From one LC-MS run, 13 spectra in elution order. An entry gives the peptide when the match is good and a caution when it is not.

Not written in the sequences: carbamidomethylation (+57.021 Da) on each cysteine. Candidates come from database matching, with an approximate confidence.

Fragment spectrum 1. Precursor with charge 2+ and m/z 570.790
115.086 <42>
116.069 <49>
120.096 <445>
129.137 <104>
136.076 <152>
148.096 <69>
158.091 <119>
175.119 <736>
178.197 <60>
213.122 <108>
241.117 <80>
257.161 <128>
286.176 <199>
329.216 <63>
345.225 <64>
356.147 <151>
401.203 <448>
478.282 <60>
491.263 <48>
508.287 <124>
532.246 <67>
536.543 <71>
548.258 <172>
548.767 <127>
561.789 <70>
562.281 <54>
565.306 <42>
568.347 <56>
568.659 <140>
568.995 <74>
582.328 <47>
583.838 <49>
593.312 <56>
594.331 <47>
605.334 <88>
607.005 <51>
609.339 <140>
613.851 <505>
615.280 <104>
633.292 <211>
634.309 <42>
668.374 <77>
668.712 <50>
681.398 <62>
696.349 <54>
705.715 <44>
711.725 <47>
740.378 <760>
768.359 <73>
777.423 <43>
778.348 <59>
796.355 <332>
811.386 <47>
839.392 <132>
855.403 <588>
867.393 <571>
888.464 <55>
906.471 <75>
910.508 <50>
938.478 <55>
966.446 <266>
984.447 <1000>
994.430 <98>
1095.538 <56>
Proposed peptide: (+28.03)-KEDMTYAVR
Assignment confidence: 80%
Next best: K(+28.03)EDMTYAVR (confidence 10%)
The fragments leave the site open.
Peaks accounted for under the best match: [(175.12, "y1"), (345.23, "y3"), (508.29, "y4"), (609.34, "y5"), (740.38, "y6"), (855.40, "y7"), (984.45, "y8"), (286.18, "b2"), (401.20, "b3"), (532.25, "b4"), (633.29, "b5"), (796.36, "b6"), (867.39, "b7"), (158.09, "y1-NH3"), (257.16, "y2-NH3"), (491.26, "y4-NH3"), (615.28, "b5-H2O"), (778.35, "b6-H2O"), (129.14, "a1"), (768.36, "a6"), (839.39, "a7"), (561.79, "parent-H2O^2+"), (562.28, "parent-NH3^2+"), (136.08, "Imm-Y")]

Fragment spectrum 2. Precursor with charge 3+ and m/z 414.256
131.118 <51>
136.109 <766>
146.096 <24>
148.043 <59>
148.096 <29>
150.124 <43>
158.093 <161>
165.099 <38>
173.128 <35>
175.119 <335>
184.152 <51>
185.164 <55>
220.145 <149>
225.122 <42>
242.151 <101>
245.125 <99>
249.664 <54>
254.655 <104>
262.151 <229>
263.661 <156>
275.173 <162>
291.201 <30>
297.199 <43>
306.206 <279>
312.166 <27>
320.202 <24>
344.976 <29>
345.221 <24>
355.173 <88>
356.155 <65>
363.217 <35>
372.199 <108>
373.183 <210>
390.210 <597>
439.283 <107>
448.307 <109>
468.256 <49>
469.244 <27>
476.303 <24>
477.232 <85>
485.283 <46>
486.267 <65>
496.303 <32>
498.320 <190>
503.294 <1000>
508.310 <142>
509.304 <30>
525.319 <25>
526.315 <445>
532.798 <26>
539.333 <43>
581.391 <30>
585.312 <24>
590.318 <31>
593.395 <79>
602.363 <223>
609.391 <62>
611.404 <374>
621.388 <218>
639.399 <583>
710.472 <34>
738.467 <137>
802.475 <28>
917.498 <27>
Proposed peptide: (+32.06)-MK(+32.06)DSLVLQSR
Assignment confidence: 90%
Next best: none close
Peaks accounted for: [(175.12, "y1"), (262.15, "y2"), (390.21, "y3"), (503.29, "y4"), (602.36, "y5"), (802.48, "y7"), (917.50, "y8"), (539.33, "y9^2+"), (439.28, "b3"), (220.15, "b3^2+"), (526.32, "b4"), (263.66, "b4^2+"), (639.40, "b5"), (320.20, "b5^2+"), (738.47, "b6"), (158.09, "y1-NH3"), (245.13, "y2-NH3"), (372.20, "y3-H2O"), (373.18, "y3-NH3"), (485.28, "y4-H2O"), (486.27, "y4-NH3"), (254.66, "b4-H2O^2+"), (621.39, "b5-H2O"), (136.11, "a1"), (498.32, "a4"), (611.40, "a5"), (710.47, "a6"), (242.15, "int(LQ)"), (363.22, "int(K(+32.06)DS)"), (476.30, "int(K(+32.06)DSL)")]

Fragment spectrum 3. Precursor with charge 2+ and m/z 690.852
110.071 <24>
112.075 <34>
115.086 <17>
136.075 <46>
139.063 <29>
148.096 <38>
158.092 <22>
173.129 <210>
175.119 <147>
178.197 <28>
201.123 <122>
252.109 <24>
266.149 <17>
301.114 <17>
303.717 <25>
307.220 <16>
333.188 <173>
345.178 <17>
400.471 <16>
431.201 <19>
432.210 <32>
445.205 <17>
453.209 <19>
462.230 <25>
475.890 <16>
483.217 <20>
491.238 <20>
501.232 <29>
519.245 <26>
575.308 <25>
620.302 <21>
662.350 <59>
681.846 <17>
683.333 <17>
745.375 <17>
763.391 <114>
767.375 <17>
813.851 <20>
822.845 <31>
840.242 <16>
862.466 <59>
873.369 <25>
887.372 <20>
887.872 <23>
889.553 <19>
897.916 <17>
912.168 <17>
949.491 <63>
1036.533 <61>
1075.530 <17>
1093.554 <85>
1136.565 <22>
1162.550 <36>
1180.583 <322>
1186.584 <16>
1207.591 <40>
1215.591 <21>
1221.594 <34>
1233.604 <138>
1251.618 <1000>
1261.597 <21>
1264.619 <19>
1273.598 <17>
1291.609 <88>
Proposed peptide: (+28.03)-TASGSSVTSLEGTR
Assignment confidence: 90%
Next best: none close
Peaks accounted for: [(175.12, "y1"), (333.19, "y3"), (462.23, "y4"), (575.31, "y5"), (662.35, "y6"), (763.39, "y7"), (862.47, "y8"), (949.49, "y9"), (1036.53, "y10"), (1093.55, "y11"), (1180.58, "y12"), (1251.62, "y13"), (201.12, "b2"), (345.18, "b4"), (432.21, "b5"), (519.25, "b6"), (158.09, "y1-NH3"), (445.21, "y4-NH3"), (745.38, "y7-H2O"), (1075.53, "y11-H2O"), (1233.60, "y13-H2O"), (501.23, "b6-H2O"), (173.13, "a2"), (681.85, "parent-H2O^2+")]

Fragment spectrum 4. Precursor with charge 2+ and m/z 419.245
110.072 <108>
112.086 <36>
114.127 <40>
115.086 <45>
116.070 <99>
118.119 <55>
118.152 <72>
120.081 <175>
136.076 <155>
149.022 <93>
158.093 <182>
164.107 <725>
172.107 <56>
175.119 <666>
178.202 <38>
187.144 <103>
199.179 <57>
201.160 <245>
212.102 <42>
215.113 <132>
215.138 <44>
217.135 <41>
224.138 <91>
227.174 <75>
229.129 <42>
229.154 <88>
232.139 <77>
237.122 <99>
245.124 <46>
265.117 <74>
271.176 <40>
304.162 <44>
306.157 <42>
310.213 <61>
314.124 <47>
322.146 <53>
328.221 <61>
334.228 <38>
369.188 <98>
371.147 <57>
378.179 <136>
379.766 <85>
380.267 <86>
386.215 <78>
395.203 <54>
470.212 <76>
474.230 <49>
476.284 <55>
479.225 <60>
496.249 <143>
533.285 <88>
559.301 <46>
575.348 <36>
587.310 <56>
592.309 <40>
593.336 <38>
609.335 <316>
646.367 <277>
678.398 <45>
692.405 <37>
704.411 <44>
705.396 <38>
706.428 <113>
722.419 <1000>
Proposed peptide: (+28.03)-SLLTYGR
Assignment confidence: 90%
Next best: none close
Peaks accounted for: [(175.12, "y1"), (232.14, "y2"), (395.20, "y3"), (496.25, "y4"), (609.34, "y5"), (722.42, "y6"), (116.07, "b1"), (229.15, "b2"), (158.09, "y1-NH3"), (215.11, "y2-NH3"), (378.18, "y3-NH3"), (479.23, "y4-NH3"), (592.31, "y5-NH3"), (704.41, "y6-H2O"), (705.40, "y6-NH3"), (201.16, "a2"), (187.14, "int(LT-CO)"), (199.18, "int(LL-CO)"), (215.14, "int(LT)"), (227.17, "int(LL)"), (237.12, "int(TY-CO)"), (265.12, "int(TY)"), (310.21, "int(LLT-H2O)"), (328.22, "int(LLT)"), (112.09, "Imm-R-NH3"), (136.08, "Imm-Y")]

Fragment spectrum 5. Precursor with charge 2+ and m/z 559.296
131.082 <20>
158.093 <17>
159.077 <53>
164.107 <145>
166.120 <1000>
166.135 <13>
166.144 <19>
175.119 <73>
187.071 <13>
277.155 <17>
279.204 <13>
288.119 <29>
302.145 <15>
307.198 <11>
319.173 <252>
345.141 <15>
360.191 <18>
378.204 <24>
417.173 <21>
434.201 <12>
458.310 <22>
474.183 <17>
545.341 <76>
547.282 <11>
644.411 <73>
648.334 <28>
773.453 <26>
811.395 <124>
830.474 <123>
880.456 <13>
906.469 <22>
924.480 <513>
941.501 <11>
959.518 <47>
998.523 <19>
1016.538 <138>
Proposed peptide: no reliable match

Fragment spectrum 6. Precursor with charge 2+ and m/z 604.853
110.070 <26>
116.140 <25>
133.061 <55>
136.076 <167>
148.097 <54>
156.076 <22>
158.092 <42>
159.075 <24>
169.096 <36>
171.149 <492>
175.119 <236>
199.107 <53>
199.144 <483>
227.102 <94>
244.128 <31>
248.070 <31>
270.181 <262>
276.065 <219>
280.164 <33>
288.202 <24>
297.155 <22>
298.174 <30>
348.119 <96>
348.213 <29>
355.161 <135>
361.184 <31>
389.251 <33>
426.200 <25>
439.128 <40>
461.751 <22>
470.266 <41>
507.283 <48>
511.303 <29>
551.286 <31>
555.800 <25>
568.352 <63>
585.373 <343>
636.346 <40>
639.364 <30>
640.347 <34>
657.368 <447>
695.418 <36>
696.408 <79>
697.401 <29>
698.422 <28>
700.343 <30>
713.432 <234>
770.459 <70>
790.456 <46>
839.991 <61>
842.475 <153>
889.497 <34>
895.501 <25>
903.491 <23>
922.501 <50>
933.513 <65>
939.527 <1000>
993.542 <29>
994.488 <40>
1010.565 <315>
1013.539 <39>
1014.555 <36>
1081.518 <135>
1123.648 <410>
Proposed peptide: (+28.03)-GLAPEQPVTLR
Assignment confidence: 90%
Next best: none close
Peaks accounted for: [(175.12, "y1"), (288.20, "y2"), (389.25, "y3"), (585.37, "y5"), (713.43, "y6"), (842.48, "y7"), (939.53, "y8"), (470.27, "y8^2+"), (1010.57, "y9"), (1123.65, "y10"), (199.14, "b2"), (270.18, "b3"), (158.09, "y1-NH3"), (695.42, "y6-H2O"), (696.41, "y6-NH3"), (348.21, "y6-H2O^2+"), (922.50, "y8-NH3"), (461.75, "y8-NH3^2+"), (993.54, "y9-NH3"), (903.49, "b9-H2O"), (171.15, "a2"), (169.10, "int(AP)"), (199.11, "int(PE-CO)"), (227.10, "int(PE)"), (280.16, "int(PVT-H2O)"), (298.17, "int(PVT)"), (355.16, "int(PEQ)"), (426.20, "int(APEQ)"), (551.29, "int(PEQPV)")]

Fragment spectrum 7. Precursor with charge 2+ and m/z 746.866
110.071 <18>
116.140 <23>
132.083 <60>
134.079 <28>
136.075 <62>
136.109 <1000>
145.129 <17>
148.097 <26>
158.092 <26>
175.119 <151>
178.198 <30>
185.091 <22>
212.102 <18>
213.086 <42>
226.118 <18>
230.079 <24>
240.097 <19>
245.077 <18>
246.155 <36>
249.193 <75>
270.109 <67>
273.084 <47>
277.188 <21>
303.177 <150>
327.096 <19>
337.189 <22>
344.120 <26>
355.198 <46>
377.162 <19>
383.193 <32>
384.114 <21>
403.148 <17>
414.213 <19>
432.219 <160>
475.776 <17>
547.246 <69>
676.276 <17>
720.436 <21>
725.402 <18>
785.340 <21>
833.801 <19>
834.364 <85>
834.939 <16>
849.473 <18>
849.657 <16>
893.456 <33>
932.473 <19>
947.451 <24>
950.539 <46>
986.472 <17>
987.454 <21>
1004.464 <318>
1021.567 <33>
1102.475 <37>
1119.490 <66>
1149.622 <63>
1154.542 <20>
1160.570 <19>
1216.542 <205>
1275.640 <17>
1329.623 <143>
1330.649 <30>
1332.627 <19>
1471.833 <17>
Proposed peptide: (+32.06)-MLPDGLSAEDEQR
Assignment confidence: 90%
Next best: none close
Peaks accounted for: [(175.12, "y1"), (303.18, "y2"), (432.22, "y3"), (547.25, "y4"), (834.36, "y7"), (947.45, "y8"), (1004.46, "y9"), (1119.49, "y10"), (1216.54, "y11"), (1329.62, "y12"), (277.19, "b2"), (158.09, "y1-NH3"), (414.21, "y3-H2O"), (136.11, "a1"), (249.19, "a2"), (185.09, "int(PD-CO)"), (213.09, "int(PD)"), (245.08, "int(ED)"), (270.11, "int(PDG)"), (383.19, "int(LPDG)"), (403.15, "int(SAED)")]

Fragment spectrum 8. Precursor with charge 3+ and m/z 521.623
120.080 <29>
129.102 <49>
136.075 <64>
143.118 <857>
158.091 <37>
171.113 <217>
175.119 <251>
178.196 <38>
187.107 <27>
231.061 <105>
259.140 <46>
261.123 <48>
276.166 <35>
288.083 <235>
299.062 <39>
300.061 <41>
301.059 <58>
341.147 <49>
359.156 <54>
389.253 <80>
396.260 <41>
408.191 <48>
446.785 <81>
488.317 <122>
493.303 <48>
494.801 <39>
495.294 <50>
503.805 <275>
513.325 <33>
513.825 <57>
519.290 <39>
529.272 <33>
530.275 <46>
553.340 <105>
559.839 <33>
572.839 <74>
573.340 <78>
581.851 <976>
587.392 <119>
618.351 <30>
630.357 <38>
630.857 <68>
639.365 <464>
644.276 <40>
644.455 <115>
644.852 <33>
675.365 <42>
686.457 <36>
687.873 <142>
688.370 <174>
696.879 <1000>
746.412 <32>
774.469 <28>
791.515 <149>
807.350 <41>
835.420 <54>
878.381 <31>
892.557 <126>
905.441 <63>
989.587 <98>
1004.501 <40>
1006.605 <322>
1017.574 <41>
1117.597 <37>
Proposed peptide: AVDDGVNTFK(+28.03)VLTR
Assignment confidence: 90%
Next best: none close
Peaks accounted for: [(175.12, "y1"), (276.17, "y2"), (389.25, "y3"), (488.32, "y4"), (791.52, "y6"), (396.26, "y6^2+"), (892.56, "y7"), (446.79, "y7^2+"), (1006.61, "y8"), (503.81, "y8^2+"), (553.34, "y9^2+"), (581.85, "y10^2+"), (639.37, "y11^2+"), (696.88, "y12^2+"), (746.41, "y13^2+"), (171.11, "b2"), (158.09, "y1-NH3"), (259.14, "y2-NH3"), (989.59, "y8-NH3"), (494.80, "y8-H2O^2+"), (495.29, "y8-NH3^2+"), (573.34, "y10-NH3^2+"), (630.36, "y11-H2O^2+"), (630.86, "y11-NH3^2+"), (687.87, "y12-H2O^2+"), (688.37, "y12-NH3^2+"), (529.27, "b10-H2O^2+"), (143.12, "a2"), (231.06, "int(DD)"), (288.08, "int(DDG)"), (519.29, "int(NTFK(+28.03))"), (120.08, "Imm-F")]

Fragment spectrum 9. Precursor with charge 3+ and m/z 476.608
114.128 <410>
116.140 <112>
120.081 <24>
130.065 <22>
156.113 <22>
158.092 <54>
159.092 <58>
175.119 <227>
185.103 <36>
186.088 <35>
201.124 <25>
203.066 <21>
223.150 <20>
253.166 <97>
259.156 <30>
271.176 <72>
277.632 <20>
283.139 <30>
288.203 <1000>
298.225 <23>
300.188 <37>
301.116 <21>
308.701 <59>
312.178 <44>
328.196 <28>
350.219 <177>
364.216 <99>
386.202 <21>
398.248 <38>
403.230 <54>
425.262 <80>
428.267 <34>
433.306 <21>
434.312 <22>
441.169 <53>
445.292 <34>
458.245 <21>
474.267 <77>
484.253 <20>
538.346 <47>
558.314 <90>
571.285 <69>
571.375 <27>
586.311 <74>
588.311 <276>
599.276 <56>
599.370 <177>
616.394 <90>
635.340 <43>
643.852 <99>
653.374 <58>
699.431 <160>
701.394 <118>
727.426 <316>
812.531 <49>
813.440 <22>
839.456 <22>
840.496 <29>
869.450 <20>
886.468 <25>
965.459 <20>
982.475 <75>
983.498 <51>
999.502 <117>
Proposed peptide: RGSLR(+14.02)E(+14.02)LGQDLR
Assignment confidence: 50%
Next best: R(+14.02)GSLRE(+14.02)LGQDLR (confidence 25%); R(+14.02)GSLR(+14.02)ELGQDLR (confidence 10%)
The fragments leave the site open.
Peaks accounted for under the best match: [(175.12, "y1"), (288.20, "y2"), (403.23, "y3"), (588.31, "y5"), (701.39, "y6"), (727.43, "b6"), (364.22, "b6^2+"), (158.09, "y1-NH3"), (271.18, "y2-NH3"), (386.20, "y3-NH3"), (571.29, "y5-NH3"), (699.43, "a6"), (186.09, "int(GQ)"), (201.12, "int(SL)"), (301.12, "int(GQD)")]

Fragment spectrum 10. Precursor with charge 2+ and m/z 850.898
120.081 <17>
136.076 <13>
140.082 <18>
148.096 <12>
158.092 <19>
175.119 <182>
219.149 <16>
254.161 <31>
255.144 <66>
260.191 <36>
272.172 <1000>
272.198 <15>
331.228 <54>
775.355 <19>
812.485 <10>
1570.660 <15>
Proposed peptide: (+32.06)-VQAWYMDESTADPR
Assignment confidence: 40%
Next best: something unlisted (confidence 60%)
Peaks accounted for: [(175.12, "y1"), (272.17, "y2"), (775.36, "y7"), (260.19, "b2"), (331.23, "b3"), (158.09, "y1-NH3"), (254.16, "y2-H2O"), (255.14, "y2-NH3"), (136.08, "Imm-Y")]

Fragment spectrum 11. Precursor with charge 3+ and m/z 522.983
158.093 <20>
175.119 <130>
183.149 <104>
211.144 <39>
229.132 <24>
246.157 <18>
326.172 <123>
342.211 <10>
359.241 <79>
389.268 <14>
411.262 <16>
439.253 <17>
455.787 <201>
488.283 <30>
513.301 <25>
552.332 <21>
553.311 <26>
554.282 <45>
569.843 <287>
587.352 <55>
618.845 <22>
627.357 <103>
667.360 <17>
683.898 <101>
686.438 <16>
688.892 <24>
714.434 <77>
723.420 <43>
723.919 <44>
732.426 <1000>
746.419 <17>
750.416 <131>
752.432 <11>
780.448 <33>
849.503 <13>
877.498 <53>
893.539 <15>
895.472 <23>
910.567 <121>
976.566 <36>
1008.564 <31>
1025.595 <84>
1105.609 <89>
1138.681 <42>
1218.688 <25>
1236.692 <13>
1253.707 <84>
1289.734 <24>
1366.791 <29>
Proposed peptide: (+32.06)-APLDLDK(+32.06)YVEIAR
Assignment confidence: 90%
Next best: none close
Peaks accounted for: [(175.12, "y1"), (246.16, "y2"), (359.24, "y3"), (488.28, "y4"), (587.35, "y5"), (750.42, "y6"), (910.57, "y7"), (455.79, "y7^2+"), (1025.60, "y8"), (513.30, "y8^2+"), (1138.68, "y9"), (569.84, "y9^2+"), (1253.71, "y10"), (627.36, "y10^2+"), (1366.79, "y11"), (683.90, "y11^2+"), (732.43, "y12^2+"), (158.09, "y1-NH3"), (229.13, "y2-NH3"), (342.21, "y3-NH3"), (893.54, "y7-NH3"), (1008.56, "y8-NH3"), (618.85, "y10-NH3^2+"), (723.42, "y12-H2O^2+"), (723.92, "y12-NH3^2+"), (183.15, "int(PL-CO)"), (211.14, "int(PL)"), (326.17, "int(PLD)"), (389.27, "int(LDK(+32.06))"), (439.25, "int(DK(+32.06)Y)"), (552.33, "int(LDK(+32.06)Y)"), (554.28, "int(PLDLD)"), (714.43, "int(PLDLDK(+32.06))")]

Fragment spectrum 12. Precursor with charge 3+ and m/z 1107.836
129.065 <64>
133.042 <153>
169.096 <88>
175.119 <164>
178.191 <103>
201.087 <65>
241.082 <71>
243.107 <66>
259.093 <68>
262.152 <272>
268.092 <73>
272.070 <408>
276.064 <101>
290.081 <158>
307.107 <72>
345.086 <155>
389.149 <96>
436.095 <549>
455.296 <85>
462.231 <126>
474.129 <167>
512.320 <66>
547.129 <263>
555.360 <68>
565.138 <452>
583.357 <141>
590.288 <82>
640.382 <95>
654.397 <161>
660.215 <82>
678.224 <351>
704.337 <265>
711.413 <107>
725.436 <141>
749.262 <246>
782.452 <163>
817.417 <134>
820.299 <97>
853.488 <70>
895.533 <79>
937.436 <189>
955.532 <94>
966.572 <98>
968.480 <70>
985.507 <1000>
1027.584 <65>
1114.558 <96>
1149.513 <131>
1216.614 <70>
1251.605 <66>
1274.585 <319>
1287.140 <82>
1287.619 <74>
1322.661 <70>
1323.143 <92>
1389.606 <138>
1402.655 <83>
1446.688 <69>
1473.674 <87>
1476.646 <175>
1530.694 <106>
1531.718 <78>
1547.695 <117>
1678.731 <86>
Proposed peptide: SCCDLAAAGQLGK(+70.04)AGIMASDCEPALNQAESR
Assignment confidence: 85%
Next best: something unlisted (confidence 15%)
Peaks accounted for: [(175.12, "y1"), (262.15, "y2"), (462.23, "y4"), (590.29, "y5"), (704.34, "y6"), (817.42, "y7"), (985.51, "y9"), (1114.56, "y10"), (1274.59, "y11"), (1389.61, "y12"), (1476.65, "y13"), (1547.70, "y14"), (1678.73, "y15"), (1402.66, "b13"), (1473.67, "b14"), (1530.69, "b15"), (968.48, "y9-NH3"), (389.15, "int(CDL)"), (436.10, "int(CCD)"), (133.04, "Imm-C(cam)")]

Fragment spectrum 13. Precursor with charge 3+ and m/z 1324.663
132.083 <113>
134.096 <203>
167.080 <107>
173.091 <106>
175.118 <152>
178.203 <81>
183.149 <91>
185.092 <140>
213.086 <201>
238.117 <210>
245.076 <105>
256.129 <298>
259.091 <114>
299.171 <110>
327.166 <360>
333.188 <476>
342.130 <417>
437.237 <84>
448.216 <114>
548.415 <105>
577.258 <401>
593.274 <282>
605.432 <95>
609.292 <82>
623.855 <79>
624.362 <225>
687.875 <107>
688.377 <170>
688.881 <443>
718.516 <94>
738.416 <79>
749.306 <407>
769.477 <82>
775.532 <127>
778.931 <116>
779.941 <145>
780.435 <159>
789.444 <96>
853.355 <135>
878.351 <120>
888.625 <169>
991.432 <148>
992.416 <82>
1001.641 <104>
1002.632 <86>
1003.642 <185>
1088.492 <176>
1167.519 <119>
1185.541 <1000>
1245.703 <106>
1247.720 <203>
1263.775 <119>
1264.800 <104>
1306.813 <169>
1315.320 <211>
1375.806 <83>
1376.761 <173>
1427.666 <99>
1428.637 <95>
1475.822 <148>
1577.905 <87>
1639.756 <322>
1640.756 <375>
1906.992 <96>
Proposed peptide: (+32.06)-MIK(+32.06)LGLGIDEDEVTAEEPSAAVPDEIPPLEGDEDASR
Assignment confidence: 40%
Next best: something unlisted (confidence 60%)
Peaks accounted for: [(175.12, "y1"), (333.19, "y3"), (448.22, "y4"), (577.26, "y5"), (749.31, "y7"), (878.35, "y8"), (991.43, "y9"), (1088.49, "y10"), (1185.54, "y11"), (593.27, "y11^2+"), (1427.67, "y13"), (1639.76, "y15"), (1167.52, "y11-H2O"), (238.12, "int(PSA-H2O)"), (256.13, "int(PSA)"), (327.17, "int(PSAA)"), (342.13, "int(PDE)"), (437.24, "int(EIPP)"), (609.29, "int(PPLEGD)"), (1640.76, "y15 iso1")]

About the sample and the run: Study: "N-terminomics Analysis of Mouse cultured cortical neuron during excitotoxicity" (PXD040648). The material is from Mus musculus. Experimental condition: strain: C57BL/6; material: primary cortical neurons (embryonic, 7 days in vitro); medium: neurobasal medium with B27; extract: N-terminal peptide enrichment (TAILS); fraction: fraction 1. Proteolysis: trypsin. Mass spectrometer: LTQ Orbitrap. Fragmentation method: HCD.